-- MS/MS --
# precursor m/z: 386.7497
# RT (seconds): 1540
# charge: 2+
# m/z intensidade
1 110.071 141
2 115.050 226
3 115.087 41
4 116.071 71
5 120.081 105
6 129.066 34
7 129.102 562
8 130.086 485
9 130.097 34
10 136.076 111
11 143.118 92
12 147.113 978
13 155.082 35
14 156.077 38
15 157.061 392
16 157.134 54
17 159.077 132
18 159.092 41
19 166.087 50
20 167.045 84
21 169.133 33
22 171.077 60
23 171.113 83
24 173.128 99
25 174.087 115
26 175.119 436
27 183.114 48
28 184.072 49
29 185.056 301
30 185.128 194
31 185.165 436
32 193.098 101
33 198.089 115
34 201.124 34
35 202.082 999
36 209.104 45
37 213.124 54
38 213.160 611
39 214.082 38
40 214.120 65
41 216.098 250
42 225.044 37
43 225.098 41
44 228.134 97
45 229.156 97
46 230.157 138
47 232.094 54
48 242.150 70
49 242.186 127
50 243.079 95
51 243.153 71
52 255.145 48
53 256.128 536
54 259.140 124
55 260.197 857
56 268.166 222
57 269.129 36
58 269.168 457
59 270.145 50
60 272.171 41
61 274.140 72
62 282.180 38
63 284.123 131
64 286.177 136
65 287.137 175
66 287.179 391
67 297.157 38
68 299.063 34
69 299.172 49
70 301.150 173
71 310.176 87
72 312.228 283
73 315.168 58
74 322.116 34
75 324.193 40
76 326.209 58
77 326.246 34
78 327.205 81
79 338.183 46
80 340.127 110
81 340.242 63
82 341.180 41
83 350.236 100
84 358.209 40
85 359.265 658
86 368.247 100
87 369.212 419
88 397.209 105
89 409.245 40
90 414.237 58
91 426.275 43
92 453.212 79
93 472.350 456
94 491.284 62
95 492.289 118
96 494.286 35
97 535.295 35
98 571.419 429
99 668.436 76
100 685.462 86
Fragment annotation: y1 +K (147.113), y2 +L (260.197), y3 +V (359.265), y4 +L (472.350), y5 +V (571.419), y6 +N (685.462), b2 +SN (202.082), b3 +V (301.150), b4 +L (414.237), y1-H2O (129.102), y1-NH3 (130.086), y2-H2O (242.186), y6-NH3 (668.436), b2-H2O (184.072), b2-NH3 (185.056), b3-NH3 (284.123), b4-NH3 (397.209), a2 (174.087), internal VLV (312.228), internal LVL (326.246), internal NVL (327.205), internal NVLV (426.275)
Interpretation: SNVLVLK
Confidence: almost certain
Mods: none
Bond coverage: 6 of 6
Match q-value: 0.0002
Stretches of unproven order: none

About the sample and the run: The sample was digested using trypsin. Fragment spectra were generated by HCD and measured on Q Exactive.